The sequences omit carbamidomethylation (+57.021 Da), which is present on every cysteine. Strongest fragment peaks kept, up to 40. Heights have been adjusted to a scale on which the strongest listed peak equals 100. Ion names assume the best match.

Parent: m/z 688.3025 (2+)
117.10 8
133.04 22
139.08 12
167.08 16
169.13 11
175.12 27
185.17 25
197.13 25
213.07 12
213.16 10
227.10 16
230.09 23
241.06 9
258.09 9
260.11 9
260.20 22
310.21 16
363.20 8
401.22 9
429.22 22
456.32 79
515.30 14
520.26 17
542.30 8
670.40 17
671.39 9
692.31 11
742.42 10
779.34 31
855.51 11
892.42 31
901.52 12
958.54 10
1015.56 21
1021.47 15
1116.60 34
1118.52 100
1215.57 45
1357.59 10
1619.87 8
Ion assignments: {"175.12": "y1", "520.26": "y4", "692.31": "y6", "779.34": "y7", "892.42": "y8", "1021.47": "y9", "1118.52": "y10", "1215.57": "y11", "258.09": "b2", "133.04": "a1", "230.09": "a2", "227.10": "internal PE"}
Plausible peptides:
1) CPPELSGDVMDR	secure
Modifications: only the fixed ones | Theoretical neutral mass: 1374.5908 Da | Explained intensity: 43% | Cleavages seen: 8 of 11 | Protein match: Cell shape-determining protein MreB (mreB2, A0ABY3Z675) | Protein positions: 268-279

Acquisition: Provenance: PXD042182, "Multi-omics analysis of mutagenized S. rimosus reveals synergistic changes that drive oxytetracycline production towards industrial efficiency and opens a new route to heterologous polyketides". The sample is from Streptomyces rimosus subsp. rimosus. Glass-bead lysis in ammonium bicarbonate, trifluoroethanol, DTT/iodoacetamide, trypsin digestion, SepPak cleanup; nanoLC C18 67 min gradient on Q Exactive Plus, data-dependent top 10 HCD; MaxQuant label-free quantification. Protease: trypsin. Peaks come from MaxQuant's processed lists, in which most multiply charged fragments are given as 1+.